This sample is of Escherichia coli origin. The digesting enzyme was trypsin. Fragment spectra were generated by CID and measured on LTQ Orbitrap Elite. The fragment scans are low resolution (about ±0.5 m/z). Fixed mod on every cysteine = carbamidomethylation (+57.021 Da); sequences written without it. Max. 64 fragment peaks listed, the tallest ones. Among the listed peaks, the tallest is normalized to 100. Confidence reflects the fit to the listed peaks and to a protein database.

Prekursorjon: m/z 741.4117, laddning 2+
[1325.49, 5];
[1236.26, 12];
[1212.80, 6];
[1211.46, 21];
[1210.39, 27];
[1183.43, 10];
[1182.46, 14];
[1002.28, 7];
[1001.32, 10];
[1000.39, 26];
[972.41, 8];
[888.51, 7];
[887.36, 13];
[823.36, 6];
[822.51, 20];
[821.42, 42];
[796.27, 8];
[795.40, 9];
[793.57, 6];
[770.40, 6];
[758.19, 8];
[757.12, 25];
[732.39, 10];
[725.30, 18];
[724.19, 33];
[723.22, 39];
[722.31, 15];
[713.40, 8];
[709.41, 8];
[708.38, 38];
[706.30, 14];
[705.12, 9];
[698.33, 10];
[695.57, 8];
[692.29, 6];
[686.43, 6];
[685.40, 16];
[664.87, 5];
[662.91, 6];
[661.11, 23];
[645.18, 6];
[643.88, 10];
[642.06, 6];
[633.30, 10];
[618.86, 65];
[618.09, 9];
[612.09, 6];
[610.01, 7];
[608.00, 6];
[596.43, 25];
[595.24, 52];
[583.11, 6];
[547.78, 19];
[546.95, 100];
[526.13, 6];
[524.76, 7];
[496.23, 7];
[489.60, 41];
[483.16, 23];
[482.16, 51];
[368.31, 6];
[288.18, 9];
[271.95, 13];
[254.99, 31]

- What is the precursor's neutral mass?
  Take the m/z, subtract 1.00728, multiply what remains by 2, and you get 1480.809 Da.

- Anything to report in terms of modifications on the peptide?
  Yes, as follows: cyclisation to pyroglutamate on the N-terminus.

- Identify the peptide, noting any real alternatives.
  * (pyro)-QYDDRLLLPIPR: 99%

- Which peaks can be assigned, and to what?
  254.99  y2-NH3
271.95  y2
482.16  y4
483.16  y4+i
489.60  y8^2
546.95  y9^2
595.24  y5
596.43  y5+i
661.11  b5
708.38  y6
709.41  y6+i
732.39  precursor-H2O^2
757.12  b6-NH3
758.19  b6-NH3+i
821.42  y7
822.51  y7+i
887.36  b7
888.51  b7+i
972.41  a8
1000.39  b8
1001.32  b8+i
1210.39  b10
1211.46  b10+i

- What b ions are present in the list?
  b5, b7, b8 and b10.

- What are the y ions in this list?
  y2, y4, y5, y6, y7, y8 and y9.

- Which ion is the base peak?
  For m/z 546.95, the assignment is y9^2: the last 9 residues (DRLLLPIPR), charge 2+.

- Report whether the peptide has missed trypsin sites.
  missed=1; after R5.